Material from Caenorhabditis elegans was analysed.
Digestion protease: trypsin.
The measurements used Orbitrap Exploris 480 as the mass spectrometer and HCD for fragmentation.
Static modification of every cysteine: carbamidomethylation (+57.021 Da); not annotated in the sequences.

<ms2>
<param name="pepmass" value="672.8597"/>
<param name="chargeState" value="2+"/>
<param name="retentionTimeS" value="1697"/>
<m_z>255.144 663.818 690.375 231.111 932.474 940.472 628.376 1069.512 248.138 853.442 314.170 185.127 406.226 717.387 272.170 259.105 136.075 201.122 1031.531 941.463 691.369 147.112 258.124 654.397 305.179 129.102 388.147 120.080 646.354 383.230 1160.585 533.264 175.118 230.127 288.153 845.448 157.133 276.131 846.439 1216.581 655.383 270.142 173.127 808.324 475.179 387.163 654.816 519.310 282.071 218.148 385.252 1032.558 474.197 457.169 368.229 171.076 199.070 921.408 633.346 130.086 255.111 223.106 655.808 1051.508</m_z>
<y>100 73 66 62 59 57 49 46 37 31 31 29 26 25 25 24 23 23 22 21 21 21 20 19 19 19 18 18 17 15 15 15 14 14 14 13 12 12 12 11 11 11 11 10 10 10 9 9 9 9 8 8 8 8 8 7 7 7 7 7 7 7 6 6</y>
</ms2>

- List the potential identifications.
  #1 IAEVSQAIEQTR (confidence 0.99)

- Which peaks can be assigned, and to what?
  157.133 → a2
175.118 → y1
185.127 → b2
314.170 → b3
533.264 → y4
646.354 → y5
717.387 → y6
845.448 → y7
932.474 → y8
1031.531 → y9
1160.585 → y10

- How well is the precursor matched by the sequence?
  Taking 672.8595 as the calculated m/z, the error equals +0.3 ppm.

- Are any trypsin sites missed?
  It has none.

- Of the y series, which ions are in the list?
  y1, y4, y5, y6, y7, y8, y9 and y10.

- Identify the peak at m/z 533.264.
  m/z 533.264 corresponds to y4, i.e. the last 4 residues (EQTR), charge 1+.